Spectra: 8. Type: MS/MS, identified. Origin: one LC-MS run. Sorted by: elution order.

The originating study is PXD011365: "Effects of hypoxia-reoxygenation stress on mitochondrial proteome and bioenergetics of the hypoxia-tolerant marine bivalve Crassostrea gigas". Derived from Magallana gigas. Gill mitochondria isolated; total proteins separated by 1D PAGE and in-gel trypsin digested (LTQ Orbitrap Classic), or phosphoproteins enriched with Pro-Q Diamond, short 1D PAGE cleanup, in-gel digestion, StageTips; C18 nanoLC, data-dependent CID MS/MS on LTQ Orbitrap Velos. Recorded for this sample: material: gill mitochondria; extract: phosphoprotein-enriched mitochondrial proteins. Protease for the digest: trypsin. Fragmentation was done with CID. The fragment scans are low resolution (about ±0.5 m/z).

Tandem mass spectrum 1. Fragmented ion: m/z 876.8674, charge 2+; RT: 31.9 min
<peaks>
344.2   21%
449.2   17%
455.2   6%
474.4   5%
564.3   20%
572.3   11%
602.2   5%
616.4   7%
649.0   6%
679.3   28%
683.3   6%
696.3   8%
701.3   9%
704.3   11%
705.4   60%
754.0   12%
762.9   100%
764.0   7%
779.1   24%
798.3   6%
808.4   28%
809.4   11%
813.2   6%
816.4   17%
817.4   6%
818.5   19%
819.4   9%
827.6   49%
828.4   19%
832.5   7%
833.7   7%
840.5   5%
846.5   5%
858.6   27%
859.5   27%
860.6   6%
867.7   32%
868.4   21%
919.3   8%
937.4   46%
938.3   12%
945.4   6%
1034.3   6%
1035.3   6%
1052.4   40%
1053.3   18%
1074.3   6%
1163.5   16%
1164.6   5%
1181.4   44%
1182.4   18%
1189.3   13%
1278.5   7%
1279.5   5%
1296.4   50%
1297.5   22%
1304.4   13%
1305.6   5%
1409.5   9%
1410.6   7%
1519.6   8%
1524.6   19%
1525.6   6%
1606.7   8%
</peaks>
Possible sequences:
- VEDLDEDEEDDSKSK (very high, 99%)
Elemental formula: C69H109N17O36
Matched intensity: 77%
Bond coverage: 13 of 14
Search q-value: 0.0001
Neutral mass: 1751.720 Da
Fragment ions:
449.2: y4
564.3: y5
679.3: y6
808.4: y7
937.4: y8
1052.4: y9
1181.4: y10
1296.4: y11
649.0: y11²⁺
1409.5: y12
705.4: y12²⁺
1524.6: y13
762.9: y13²⁺
827.6: y14²⁺
572.3: b5
701.3: b6
816.4: b7
945.4: b8
1074.3: b9
1189.3: b10
1304.4: b11
1519.6: b13
1606.7: b14
919.3: y8-H2O
1035.3: y9-NH3
1278.5: y11-H2O
754.0: y13-H2O²⁺
818.5: y14-H2O²⁺
683.3: b6-H2O
798.3: b7-H2O
344.2: b3 or y3-H2O
867.7: precursor-H2O²⁺
809.4: y7 13C
817.4: b7 13C
938.3: y8 13C
1053.3: y9 13C
1182.4: y10 13C
1297.5: y11 13C
1305.6: b11 13C
1410.6: y12 13C
1525.6: y13 13C

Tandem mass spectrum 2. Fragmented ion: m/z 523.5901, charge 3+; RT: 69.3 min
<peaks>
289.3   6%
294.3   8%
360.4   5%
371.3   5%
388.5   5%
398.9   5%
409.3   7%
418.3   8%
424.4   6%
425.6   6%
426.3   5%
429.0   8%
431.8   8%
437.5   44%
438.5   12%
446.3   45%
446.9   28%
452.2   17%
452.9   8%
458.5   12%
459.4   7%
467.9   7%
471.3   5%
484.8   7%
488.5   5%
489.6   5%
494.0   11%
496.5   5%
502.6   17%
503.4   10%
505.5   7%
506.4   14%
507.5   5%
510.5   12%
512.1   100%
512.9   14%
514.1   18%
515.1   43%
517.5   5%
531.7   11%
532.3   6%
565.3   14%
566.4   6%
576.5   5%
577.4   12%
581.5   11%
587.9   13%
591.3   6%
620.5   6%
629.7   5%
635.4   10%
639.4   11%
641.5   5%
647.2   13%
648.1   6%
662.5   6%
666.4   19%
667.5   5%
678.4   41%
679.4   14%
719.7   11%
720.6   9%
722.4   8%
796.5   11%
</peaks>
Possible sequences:
- C(+57.02)KELFPQTFEGGR (very high, 99%)
Elemental formula: C69H105N19O21S
Matched intensity: 28%
Bond coverage: 3 of 12
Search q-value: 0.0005
Neutral mass: 1567.748 Da
Fragment ions:
565.3: y5
666.4: y6
446.3: y8²⁺
678.4: b5
452.2: b7²⁺
437.5: y8-H2O²⁺
494.0: b8-H2O²⁺
418.3: y4 or b3
566.4: y5 13C
667.5: y6 13C
679.4: b5 13C

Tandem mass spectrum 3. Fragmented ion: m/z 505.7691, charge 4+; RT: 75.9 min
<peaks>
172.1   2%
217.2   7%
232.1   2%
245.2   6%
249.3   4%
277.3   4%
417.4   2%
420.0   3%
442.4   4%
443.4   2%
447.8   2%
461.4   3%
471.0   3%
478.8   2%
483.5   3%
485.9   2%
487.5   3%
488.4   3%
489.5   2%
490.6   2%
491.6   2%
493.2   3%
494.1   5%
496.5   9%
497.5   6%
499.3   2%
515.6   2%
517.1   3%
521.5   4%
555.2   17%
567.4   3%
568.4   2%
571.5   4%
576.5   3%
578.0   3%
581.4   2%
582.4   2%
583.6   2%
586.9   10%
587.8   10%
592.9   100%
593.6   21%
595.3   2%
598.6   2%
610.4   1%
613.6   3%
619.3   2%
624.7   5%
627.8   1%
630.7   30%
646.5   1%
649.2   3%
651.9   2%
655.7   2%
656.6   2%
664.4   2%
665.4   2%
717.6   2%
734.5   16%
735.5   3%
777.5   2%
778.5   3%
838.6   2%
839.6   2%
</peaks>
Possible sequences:
- MLLTQHAALFGNISNHPR (very high, 99%)
Elemental formula: C89H142N28O24S
Matched intensity: 22%
Bond coverage: 4 of 17
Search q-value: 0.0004
Neutral mass: 2019.047 Da
Fragment ions:
613.6: y11²⁺
717.6: y13²⁺
630.7: y17³⁺
245.2: b2
586.9: y16-H2O³⁺
777.5: b7-H2O
778.5: b7-NH3
217.2: a2
555.2: y15³⁺ or b10-H2O²⁺

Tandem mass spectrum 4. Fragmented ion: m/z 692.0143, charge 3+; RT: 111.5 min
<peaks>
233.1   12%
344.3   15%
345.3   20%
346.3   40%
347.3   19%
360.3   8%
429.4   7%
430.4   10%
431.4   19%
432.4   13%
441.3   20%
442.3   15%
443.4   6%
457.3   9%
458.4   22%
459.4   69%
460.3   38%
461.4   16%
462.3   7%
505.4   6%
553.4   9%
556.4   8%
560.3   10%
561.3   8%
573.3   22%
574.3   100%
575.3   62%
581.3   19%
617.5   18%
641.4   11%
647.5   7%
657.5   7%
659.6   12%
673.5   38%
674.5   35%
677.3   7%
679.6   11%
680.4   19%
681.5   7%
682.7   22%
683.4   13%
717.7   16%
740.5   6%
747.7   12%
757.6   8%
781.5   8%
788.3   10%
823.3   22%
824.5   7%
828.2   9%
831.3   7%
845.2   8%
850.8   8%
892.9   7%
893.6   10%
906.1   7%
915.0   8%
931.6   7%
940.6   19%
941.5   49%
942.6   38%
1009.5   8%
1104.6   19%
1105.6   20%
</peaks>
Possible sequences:
- VIQATQPDIVSVELC(+57.02)MDR (high, 90%)
Elemental formula: C87H148N24O30S2
Matched intensity: 17%
Bond coverage: 7 of 17
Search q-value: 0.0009
Neutral mass: 2073.021 Da
Fragment ions:
581.3: y4
823.3: y6
1009.5: y8
505.4: y8²⁺
717.7: y12²⁺
781.5: y13²⁺
931.6: y16²⁺
641.4: b6
747.7: b14²⁺
892.9: b16²⁺
677.3: y5-NH3
617.5: b12-H2O²⁺
941.5: b17-H2O²⁺
824.5: y6 13C

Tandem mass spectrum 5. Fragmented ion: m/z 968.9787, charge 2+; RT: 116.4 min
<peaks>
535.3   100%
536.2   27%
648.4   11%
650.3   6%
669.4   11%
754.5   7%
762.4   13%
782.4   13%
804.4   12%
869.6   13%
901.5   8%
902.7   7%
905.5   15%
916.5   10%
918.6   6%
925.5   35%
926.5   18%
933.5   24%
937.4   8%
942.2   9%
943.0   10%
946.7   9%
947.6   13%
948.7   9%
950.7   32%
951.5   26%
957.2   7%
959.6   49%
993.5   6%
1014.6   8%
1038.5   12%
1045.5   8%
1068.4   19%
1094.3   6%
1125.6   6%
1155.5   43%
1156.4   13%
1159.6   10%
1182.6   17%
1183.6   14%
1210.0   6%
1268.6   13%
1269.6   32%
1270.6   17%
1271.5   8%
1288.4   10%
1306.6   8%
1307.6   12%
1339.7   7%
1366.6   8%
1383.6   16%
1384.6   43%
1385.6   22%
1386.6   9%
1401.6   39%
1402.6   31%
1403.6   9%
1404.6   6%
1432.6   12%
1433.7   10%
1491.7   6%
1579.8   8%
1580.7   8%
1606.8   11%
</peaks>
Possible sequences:
- AGGVIEAAISYTGDVSDPSK (very high, 99%)
Elemental formula: C83H133N21O32
Matched intensity: 26%
Bond coverage: 9 of 19
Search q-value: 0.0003
Neutral mass: 1935.943 Da
Fragment ions:
804.4: y8
905.5: y9
1068.4: y10
1155.5: y11
1268.6: y12
1339.7: y13
933.5: y19²⁺
669.4: b8
782.4: b9
869.6: b10
1491.7: b16
1606.8: b17
1014.6: b11-H2O
754.5: a9
959.6: precursor-H2O²⁺
1156.4: y11 13C

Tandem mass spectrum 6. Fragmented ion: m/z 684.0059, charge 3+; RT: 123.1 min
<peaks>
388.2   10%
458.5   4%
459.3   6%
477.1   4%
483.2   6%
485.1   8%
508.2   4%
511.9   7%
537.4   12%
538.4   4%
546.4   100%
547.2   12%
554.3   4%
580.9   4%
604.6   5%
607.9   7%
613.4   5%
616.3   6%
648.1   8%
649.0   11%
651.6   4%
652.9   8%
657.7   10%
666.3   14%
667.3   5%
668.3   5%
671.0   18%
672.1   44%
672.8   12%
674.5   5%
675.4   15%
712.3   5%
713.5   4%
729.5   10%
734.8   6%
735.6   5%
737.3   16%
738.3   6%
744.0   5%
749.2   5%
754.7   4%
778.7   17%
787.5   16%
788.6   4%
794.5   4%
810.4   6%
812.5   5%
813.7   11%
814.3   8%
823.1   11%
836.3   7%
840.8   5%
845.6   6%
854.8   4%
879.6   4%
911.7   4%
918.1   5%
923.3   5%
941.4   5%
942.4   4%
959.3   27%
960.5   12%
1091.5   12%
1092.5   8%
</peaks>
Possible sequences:
- EYIASQGPLPGTVNDFWR (very high, 99%)
Elemental formula: C94H136N24O28
Matched intensity: 45%
Bond coverage: 8 of 17
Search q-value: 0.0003
Neutral mass: 2048.996 Da
Fragment ions:
508.2: y3
737.3: y5
1091.5: y9
546.4: y9²⁺
744.0: y13²⁺
787.5: y14²⁺
823.1: y15²⁺
879.6: y16²⁺
477.1: b4
749.2: b7
959.3: b9
657.7: b13²⁺
537.4: y9-H2O²⁺
671.0: y12-H2O²⁺
388.2: b3-H2O
738.3: y5 13C
960.5: b9 13C
1092.5: y9 13C

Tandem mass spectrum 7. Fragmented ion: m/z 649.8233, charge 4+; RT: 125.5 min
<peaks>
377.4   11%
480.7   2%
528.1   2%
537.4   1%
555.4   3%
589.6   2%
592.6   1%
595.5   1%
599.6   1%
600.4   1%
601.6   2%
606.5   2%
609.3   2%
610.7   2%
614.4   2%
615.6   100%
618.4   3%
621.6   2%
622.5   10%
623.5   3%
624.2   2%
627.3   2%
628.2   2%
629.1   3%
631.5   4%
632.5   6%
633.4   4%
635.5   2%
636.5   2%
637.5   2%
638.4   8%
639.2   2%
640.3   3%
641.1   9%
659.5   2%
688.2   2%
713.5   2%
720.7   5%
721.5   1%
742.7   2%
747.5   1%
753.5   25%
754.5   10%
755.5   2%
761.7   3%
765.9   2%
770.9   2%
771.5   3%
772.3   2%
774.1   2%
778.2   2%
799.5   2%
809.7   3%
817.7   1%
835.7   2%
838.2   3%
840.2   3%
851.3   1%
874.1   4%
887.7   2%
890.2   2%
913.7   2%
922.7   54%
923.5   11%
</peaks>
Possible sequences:
- GRPTPLMPESVNDEVEALEHFTK (high, 90%)
Elemental formula: C113H178N30O38S
Matched intensity: 62%
Bond coverage: 5 of 22
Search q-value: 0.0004
Neutral mass: 2595.264 Da
Fragment ions:
659.5: y11²⁺
809.7: y14²⁺
874.1: y15²⁺
922.7: y16²⁺
615.6: y16³⁺
622.5: b6
753.5: b7
377.4: b7²⁺
640.3: b12²⁺
623.5: b6 13C
754.5: b7 13C

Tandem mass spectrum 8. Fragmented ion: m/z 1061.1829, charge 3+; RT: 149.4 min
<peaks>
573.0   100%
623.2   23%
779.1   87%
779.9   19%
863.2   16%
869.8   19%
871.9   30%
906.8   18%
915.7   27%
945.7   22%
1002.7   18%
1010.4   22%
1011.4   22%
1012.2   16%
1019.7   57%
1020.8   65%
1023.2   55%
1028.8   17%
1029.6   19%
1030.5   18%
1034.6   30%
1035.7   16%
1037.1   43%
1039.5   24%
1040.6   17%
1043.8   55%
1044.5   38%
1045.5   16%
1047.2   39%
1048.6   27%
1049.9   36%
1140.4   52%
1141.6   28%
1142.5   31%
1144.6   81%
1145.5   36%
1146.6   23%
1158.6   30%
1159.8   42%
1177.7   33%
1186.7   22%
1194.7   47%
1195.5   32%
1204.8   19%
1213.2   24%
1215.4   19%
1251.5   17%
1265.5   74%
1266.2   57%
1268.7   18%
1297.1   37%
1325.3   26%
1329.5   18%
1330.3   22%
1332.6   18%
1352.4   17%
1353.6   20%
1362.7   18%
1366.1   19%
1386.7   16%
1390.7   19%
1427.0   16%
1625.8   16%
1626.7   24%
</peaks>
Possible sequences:
- GTGNGFLFSFNPISGEPVDTPPTGQVLNYR (high, 90%)
Elemental formula: C144H213N37O45
Matched intensity: 32%
Bond coverage: 8 of 29
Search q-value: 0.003
Neutral mass: 3180.527 Da
Fragment ions:
1144.6: y10
573.0: y10²⁺
779.1: y14²⁺
871.9: y16²⁺
915.7: y17²⁺
1020.8: y19²⁺
1194.7: y22²⁺
1427.0: y26²⁺
1142.5: b11
1625.8: b16
1019.7: b20²⁺
1366.1: b27²⁺
1010.4: b10-H2O or b20-H2O²⁺
1145.5: y10 13C